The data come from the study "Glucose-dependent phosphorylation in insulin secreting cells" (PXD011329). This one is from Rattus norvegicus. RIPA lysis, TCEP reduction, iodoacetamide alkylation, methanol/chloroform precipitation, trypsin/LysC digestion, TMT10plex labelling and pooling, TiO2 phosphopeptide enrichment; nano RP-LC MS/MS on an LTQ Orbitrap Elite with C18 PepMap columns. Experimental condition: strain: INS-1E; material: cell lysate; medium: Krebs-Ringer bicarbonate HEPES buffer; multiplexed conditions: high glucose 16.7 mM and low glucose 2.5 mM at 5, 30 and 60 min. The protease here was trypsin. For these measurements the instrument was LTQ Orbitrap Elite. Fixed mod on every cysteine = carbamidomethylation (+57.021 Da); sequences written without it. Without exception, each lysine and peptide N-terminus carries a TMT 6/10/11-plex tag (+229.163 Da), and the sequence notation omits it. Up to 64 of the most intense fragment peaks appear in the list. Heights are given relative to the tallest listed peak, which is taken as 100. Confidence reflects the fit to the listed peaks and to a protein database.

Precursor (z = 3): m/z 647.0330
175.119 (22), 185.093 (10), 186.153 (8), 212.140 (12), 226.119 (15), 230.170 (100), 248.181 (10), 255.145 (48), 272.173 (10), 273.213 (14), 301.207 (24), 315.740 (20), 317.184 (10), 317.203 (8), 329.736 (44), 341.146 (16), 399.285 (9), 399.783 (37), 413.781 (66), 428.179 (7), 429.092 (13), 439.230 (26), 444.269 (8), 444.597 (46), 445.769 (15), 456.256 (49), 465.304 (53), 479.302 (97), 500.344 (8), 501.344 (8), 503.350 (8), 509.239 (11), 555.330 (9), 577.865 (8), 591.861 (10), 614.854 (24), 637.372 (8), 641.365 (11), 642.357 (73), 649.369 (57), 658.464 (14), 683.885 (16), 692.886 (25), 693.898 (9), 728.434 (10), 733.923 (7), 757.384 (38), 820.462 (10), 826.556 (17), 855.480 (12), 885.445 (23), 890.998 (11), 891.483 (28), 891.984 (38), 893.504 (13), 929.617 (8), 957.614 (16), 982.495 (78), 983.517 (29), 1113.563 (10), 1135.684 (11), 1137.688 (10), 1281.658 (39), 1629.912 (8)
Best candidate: AKPAMPQDSVPSPR, 0.99
Modified residues: only the fixed ones; Formula: C79[13C]8H145N21[15N]2O24S; Bond coverage: 11 of 13; Taxon: Rattus norvegicus; Observed mass: 1938.077 Da; Residues whose order the peaks leave open: P3-A4, P11-S12
Identified fragments: 175.12 [y1]; 185.09 [internal-PS]; 226.12 [internal-PQ]; 230.17 [whole tag]; 255.15 [y2-NH3]; 272.17 [y2]; 273.21 [a1]; 301.21 [b1]; 329.74 [b2(2+)]; 341.15 [internal-PQD]; 413.78 [b4(2+)]; 428.18 [internal-PQDS]; 439.23 [y4-NH3]; 456.26 [y4]; 479.30 [b5(2+)]; 555.33 [y5]; 591.86 [b7(2+)]; 642.36 [y6]; 649.37 [b8(2+)]; 658.46 [b2]; 683.89 [b9-H2O(2+)]; 692.89 [b9(2+)]; 757.38 [y7]; 826.56 [b4]; 885.45 [y8]; 982.50 [y9]